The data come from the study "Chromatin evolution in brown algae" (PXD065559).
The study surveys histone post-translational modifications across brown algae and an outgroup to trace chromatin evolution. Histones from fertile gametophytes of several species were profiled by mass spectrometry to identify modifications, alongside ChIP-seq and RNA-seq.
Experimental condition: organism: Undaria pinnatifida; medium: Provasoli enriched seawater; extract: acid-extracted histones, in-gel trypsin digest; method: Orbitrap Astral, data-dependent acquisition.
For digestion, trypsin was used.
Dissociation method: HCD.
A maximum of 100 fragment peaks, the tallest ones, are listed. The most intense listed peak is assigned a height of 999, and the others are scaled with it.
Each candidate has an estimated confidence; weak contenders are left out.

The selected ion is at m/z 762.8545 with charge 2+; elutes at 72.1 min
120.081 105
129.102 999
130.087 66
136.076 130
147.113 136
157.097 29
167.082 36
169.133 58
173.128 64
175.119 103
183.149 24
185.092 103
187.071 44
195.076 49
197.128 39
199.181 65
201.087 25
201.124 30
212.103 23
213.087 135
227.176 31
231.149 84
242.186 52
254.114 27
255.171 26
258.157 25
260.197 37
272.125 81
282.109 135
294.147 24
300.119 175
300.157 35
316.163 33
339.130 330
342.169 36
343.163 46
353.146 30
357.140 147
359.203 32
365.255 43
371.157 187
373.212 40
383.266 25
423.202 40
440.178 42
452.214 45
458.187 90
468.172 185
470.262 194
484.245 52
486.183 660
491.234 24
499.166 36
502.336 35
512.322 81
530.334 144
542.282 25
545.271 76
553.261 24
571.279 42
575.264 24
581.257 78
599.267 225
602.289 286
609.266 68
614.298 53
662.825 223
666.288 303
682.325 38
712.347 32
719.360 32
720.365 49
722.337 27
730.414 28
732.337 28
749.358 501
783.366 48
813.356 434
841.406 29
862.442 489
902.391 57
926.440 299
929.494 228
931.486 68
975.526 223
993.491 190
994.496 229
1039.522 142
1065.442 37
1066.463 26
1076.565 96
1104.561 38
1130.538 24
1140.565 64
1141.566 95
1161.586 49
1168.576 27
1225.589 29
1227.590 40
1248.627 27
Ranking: {"(fo)-SPSGEIIFGGETM(ox)R": 0.85}
PTMs: formylation on the N-terminus and oxidation on M13
Elemental formula: C64H101N17O24S
Theoretical neutral mass: 1523.6926 Da
Error: +1.2 ppm
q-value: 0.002
Neutral mass: 1523.694 Da
Order not fixed by the main ion series: S1-P2, G10-E11, T12-M13
What each peak is:
* 120.081 = imm F
* 175.119 = y1
* 185.092 = a2
* 195.076 = b2-H2O
* 213.087 = b2
* 258.157 = y2-CH4SO
* 272.125 = a3
* 282.109 = b3-H2O
* 300.119 = b3
* 300.157 = internal-GEI
* 339.130 = b4-H2O
* 357.140 = b4
* 359.203 = y3-CH4SO
* 371.157 = internal-PSGE
* 423.202 = y3
* 458.187 = a5
* 468.172 = b5-H2O
* 486.183 = b5
* 545.271 = y5-CH4SO
* 581.257 = b6-H2O
* 599.267 = b6
* 602.289 = y6-CH4SO
* 609.266 = y5
* 666.288 = y6
* 712.347 = b7
* 749.358 = y7-CH4SO
* 813.356 = y7
* 841.406 = b8-H2O
* 862.442 = y8-CH4SO
* 926.440 = y8
* 975.526 = y9-CH4SO
* 1039.522 = y9
* 1161.586 = y11-CH4SO
* 1168.576 = y10
* 1225.589 = y11
* 1248.627 = y12-CH4SO